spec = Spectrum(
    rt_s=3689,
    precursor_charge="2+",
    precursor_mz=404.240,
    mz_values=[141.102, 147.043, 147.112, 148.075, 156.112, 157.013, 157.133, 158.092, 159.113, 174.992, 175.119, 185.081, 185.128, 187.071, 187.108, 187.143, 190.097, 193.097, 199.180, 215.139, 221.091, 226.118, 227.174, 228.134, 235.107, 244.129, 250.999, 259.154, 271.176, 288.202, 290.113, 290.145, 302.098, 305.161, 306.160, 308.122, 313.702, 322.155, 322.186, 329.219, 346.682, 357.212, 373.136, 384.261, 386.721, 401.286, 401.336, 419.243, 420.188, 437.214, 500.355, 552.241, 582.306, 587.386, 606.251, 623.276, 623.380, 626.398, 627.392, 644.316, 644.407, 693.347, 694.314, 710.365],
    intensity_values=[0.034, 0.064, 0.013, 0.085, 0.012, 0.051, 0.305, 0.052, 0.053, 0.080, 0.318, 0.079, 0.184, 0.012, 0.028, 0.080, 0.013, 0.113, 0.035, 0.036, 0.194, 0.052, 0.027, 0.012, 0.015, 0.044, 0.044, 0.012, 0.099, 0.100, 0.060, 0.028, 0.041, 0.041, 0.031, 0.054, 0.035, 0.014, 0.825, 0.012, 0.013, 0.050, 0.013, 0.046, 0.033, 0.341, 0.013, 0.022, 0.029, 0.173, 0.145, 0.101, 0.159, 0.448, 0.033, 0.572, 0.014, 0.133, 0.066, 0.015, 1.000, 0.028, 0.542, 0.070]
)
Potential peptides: {"YGSVIIR": 0.99}
PTMs: none; Molecular formula: C37H62N10O10; Calculated monoisotopic mass: 806.4650 Da; Backbone bonds with an ion: 6 of 6; Protein match: HTH OST-type domain-containing protein (MMINT_00950, R9T443); Position in protein: 35-41; Neutral mass: 806.465 Da; Stretches of unproven order: none
Peak labels: {"y1-NH3+": 158.092, "internal SV-CO": 159.113, "y1+": 175.119, "internal SV": 187.108, "a2+": 193.097, "internal II-CO": 199.180, "b2+": 221.091, "internal GSV-H2O": 226.118, "internal II": 227.174, "internal GSV": 244.129, "y2-NH3+": 271.176, "y2+": 288.202, "b3-H2O+": 290.113, "b3+": 308.122, "y6-H2O++": 313.702, "internal GSVI": 357.212, "y3-NH3+": 384.261, "y3+": 401.286, "y4+": 500.355, "y5+": 587.386, "y6-H2O+": 626.398, "y6+": 644.407}

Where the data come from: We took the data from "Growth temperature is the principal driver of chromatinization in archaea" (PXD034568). Sample conditions: organism: Methanomassiliicoccus luminyensis; strain: DSM 25720; material: cells; extract: whole cell extract; time: 10 days growth. The enzyme used for digestion was trypsin. MS2 spectra: HCD, acquired on Q Exactive.